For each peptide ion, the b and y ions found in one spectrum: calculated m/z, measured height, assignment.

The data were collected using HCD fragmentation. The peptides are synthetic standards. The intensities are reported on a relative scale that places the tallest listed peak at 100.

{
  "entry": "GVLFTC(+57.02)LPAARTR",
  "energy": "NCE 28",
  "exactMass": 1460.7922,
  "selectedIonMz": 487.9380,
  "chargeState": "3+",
  "moz": [157.097, 175.119, 270.181, 336.201, 392.743, 417.250, 472.758, 503.305, 523.282, 596.816, 644.348, 653.358, 671.395, 784.479],
  "RelativeIntensity": [10, 2, 10, 4, 4, 1, 15, 1, 71, 100, 4, 78, 3, 1],
  "annotation": ["b2", "y1", "b3", "y6++", "y7++", "b4", "y8++", "y4", "y9++", "y10++", "b12++", "y11++", "y6", "y7"]
}

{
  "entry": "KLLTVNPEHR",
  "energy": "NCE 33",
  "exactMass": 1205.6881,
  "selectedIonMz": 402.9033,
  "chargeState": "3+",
  "moz": [156.593, 175.119, 242.186, 269.640, 312.178, 326.662, 335.218, 355.270, 376.196, 426.720, 441.220, 456.318, 483.262, 538.273, 555.386, 652.316, 669.429, 751.385, 852.432, 965.516],
  "RelativeIntensity": [3, 33, 5, 48, 77, 4, 1, 11, 1, 1, 28, 26, 1, 100, 16, 21, 5, 7, 7, 1],
  "annotation": ["y2++", "y1", "b2", "y4++", "y2", "y5++", "b6++", "b3", "y6++", "y7++", "y3", "b4", "y8++", "y4", "b5", "y5", "b6", "y6", "y7", "y8"]
}

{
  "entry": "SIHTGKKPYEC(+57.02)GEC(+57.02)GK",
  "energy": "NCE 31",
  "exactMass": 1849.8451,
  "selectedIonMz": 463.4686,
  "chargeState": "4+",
  "moz": [147.113, 182.586, 201.123, 204.134, 275.618, 338.182, 355.633, 364.165, 376.724, 381.205, 434.548, 439.230, 493.208, 496.251, 496.570, 505.231, 550.229, 550.917, 571.304, 588.612, 614.260, 624.346, 651.319, 678.308, 679.830, 706.818, 710.260, 744.351, 757.342, 839.302, 1002.366, 1099.418],
  "RelativeIntensity": [35, 3, 13, 36, 2, 26, 8, 90, 4, 8, 6, 13, 28, 6, 3, 9, 100, 70, 26, 11, 8, 2, 2, 5, 11, 10, 36, 9, 18, 6, 3, 13],
  "annotation": ["y1", "y3++", "b2", "y2", "y5++", "b3", "y6++", "y3", "b7++", "b10+++", "b11+++", "b4", "y4", "b5", "b13+++", "y13+++", "y5", "y14+++", "b10++", "y15+++", "y10++", "b6", "b11++", "y11++", "b12++", "y12++", "y6", "b13++", "y13++", "y7", "y8", "y9"]
}